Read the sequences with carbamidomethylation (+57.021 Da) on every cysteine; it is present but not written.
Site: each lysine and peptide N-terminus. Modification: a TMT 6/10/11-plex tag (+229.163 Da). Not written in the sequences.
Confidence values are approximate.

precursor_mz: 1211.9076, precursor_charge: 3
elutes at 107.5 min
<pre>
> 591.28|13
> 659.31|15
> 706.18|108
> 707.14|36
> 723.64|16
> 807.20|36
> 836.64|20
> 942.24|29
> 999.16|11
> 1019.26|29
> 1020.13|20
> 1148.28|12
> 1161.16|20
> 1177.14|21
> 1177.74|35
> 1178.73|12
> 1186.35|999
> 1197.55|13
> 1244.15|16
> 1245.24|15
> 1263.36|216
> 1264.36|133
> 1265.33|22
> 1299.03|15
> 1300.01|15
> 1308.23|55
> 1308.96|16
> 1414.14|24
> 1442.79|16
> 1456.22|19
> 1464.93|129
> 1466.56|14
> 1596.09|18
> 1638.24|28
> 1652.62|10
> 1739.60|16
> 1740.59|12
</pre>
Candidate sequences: {"TIFDTPDEDPNYNPLPEERPGGFAWGEGQR": "90%"}
Formula: C159[13C]4H234N41[15N]O53
Cleavages seen: 6 of 29
Measured neutral mass: 3632.701 Da
Residues whose order the peaks leave open: T1-D4, P6-D7, E8-D9, P10-N13, P14-L15, P16-R30
Annotated peaks: 1186.35 = y21^2+ | 1263.36 = b9 | 1264.36 = b9 isotope | 1464.93 = y26^2+ | 706.18 = b4 | 1308.23 = y23^2+ | 807.20 = b5 | 707.14 = b4 isotope | 942.24 = y17^2+ | 1019.26 = b7 | 1414.14 = y25^2+ | 836.64 = y15^2+ | 1020.13 = b7 isotope

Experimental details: Sample species: Mus musculus. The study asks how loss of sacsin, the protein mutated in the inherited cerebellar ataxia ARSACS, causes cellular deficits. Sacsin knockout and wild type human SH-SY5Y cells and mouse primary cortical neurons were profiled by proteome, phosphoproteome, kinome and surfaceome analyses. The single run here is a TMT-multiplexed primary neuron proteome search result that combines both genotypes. Protein digestion was performed with trypsin. Spectra were acquired by CID fragmentation. Low-resolution MS/MS; allow 0.5 m/z on fragment masses.